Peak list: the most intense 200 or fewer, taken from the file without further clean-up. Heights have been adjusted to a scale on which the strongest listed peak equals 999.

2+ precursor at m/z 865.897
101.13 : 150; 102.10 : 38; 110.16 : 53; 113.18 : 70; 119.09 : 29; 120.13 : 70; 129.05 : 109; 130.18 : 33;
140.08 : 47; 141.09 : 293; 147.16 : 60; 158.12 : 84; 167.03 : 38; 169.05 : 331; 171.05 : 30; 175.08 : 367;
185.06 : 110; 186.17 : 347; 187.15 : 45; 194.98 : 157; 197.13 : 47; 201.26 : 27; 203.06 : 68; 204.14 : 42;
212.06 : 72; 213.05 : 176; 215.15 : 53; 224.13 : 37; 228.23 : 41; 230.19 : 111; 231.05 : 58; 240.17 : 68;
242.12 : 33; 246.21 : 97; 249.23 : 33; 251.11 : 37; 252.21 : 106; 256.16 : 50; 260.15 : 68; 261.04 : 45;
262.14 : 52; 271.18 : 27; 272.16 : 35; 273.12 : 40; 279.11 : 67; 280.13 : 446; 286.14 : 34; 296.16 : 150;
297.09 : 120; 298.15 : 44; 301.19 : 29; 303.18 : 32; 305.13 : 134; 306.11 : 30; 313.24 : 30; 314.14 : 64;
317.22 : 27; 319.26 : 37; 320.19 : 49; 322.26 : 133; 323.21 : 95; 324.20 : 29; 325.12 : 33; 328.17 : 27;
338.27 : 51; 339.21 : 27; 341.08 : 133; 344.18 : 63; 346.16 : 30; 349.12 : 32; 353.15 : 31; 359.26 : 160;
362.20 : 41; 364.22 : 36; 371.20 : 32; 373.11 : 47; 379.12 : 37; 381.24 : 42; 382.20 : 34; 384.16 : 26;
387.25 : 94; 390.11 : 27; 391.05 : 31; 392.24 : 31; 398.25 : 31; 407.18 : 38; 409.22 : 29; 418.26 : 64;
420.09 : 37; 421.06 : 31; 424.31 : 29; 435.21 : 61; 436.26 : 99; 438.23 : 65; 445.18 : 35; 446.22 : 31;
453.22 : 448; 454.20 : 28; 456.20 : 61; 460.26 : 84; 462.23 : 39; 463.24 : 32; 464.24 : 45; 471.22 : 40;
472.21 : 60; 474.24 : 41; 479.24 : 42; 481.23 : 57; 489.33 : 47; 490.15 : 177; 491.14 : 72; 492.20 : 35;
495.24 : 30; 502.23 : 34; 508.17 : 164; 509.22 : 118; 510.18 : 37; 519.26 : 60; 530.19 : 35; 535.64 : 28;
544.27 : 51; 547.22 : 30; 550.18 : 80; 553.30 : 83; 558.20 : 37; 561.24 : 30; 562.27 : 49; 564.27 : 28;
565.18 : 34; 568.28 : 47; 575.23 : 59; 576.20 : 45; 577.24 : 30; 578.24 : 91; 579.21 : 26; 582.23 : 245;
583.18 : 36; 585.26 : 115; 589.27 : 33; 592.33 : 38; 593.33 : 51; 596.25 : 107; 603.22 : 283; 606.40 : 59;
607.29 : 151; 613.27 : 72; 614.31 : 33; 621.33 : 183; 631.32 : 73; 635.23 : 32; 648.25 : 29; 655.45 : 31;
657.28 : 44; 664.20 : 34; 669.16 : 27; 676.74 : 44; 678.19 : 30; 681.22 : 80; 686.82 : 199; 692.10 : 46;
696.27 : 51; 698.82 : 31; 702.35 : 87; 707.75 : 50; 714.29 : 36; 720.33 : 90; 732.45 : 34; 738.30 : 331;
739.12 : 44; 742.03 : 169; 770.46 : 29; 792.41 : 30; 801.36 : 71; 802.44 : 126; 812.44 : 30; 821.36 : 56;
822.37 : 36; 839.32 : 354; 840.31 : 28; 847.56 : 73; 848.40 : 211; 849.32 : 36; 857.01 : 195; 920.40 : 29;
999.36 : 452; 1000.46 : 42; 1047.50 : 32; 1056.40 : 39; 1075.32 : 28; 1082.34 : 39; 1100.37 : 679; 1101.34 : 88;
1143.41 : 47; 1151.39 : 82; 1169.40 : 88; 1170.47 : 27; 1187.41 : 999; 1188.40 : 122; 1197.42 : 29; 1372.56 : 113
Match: ETQK[Carbamidomethyl]STC[Carbamidomethyl]TGVEMFR
Conf.: probable, 90%
Elemental formula: C70H115N21O26S2
Intensity explained: 38%
Precursor neutral mass: 1729.779 Da
Fragment assignments:
* 120.13 = imm F
* 158.12 = y1-17
* 175.08 = y1
* 203.06 = a2
* 213.05 = b2-18
* 305.13 = y2-17
* 322.26 = y2
* 341.08 = b3-18
* 435.21 = y3-18
* 453.22 = y3
* 454.20 = y3 isotope
* 544.27 = b4
* 565.18 = y4-17
* 582.23 = y4
* 583.18 = y4 isotope
* 603.22 = a5
* 613.27 = b5-18
* 631.32 = b5
* 681.22 = y5
* 686.82 = y11^2+
* 714.29 = b6-18
* 720.33 = y6-18
* 738.30 = y6
* 739.12 = y6 isotope
* 821.36 = y7-18
* 839.32 = y7
* 840.31 = y7 isotope
* 857.01 = precursor-18^2+
* 999.36 = y8
* 1000.46 = y8 isotope
* 1100.37 = y9
* 1101.34 = y9 isotope
* 1187.41 = y10
* 1188.40 = y10 isotope
* 1372.56 = y11

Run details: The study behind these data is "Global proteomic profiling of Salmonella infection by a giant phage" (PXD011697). Material from Salmonella phage SPN3US was analysed. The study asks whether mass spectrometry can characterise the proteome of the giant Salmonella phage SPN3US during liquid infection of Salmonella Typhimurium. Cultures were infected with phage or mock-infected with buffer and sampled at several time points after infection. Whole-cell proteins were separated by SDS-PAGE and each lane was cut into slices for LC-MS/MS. Conditions of this sample: material: cells; medium: M9CA medium with glucose. Protease for the digest: trypsin. Acquisition instrument: Orbitrap Fusion Lumos. Fragment m/z values are accurate only to about 0.5.